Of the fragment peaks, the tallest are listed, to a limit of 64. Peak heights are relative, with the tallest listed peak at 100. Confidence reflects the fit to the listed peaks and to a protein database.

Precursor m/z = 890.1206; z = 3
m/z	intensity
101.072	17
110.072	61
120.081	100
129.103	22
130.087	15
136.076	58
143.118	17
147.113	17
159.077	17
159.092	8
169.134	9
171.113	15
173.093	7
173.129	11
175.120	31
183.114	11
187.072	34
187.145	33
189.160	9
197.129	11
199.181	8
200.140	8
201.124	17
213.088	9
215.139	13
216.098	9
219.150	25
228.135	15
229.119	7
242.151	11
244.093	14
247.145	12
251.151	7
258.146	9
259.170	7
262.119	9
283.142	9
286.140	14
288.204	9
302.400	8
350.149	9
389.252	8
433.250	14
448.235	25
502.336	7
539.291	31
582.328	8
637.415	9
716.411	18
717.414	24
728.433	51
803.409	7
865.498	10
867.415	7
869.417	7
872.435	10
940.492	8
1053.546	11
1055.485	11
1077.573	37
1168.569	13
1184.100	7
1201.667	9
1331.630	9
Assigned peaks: [(147.113, "y1 +K"), (389.252, "y2 +K[GG]"), (502.336, "y3 +L"), (728.433, "y5 +PE"), (865.498, "y6 +H"), (433.250, "y6²⁺"), (1077.573, "y8 +PD"), (539.291, "y8²⁺"), (940.492, "y14²⁺"), (187.072, "b2 +DA"), (286.140, "b3 +V"), (1055.485, "b9"), (1168.569, "b10 +I"), (1331.630, "b11 +Y"), (129.103, "y1-H2O"), (130.087, "y1-NH3"), (159.077, "a2"), (258.146, "a3"), (143.118, "internal AV-CO"), (171.113, "internal AV"), (200.140, "internal VQ-CO"), (213.088, "internal PD"), (216.098, "internal QD-CO"), (228.135, "internal VQ"), (244.093, "internal QD"), (251.151, "internal LH"), (350.149, "internal PDH"), (582.328, "internal PELK[GG]"), (101.072, "imm(Q)"), (110.072, "imm(H)"), (120.081, "imm(F)"), (136.076, "imm(Y)")]
First choice: DAVQDFLHEIYFLPDHPELK[GG]K
Certainty: 0.99
Modifications: a diglycine remnant of ubiquitin on K20
Chemical formula: C124H182N30O36
Monoisotopic mass: 2667.3333 Da
Bonds covered: 12 of 20
Organism: Homo sapiens

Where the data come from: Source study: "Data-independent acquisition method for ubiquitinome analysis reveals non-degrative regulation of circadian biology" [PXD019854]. Sample from Homo sapiens. Recorded for this sample: strain: U2OS; material: cells; treatment: MG132 (proteasome inhibitor); dose: 10 µM; time: 4 h; medium: DMEM with 10% fetal bovine serum; extract: diGly (K-ε-GG) antibody enrichment; fraction: pool P2. enzyme=trypsin. Mass spectrometer: Q Exactive. Fragmentation method: HCD.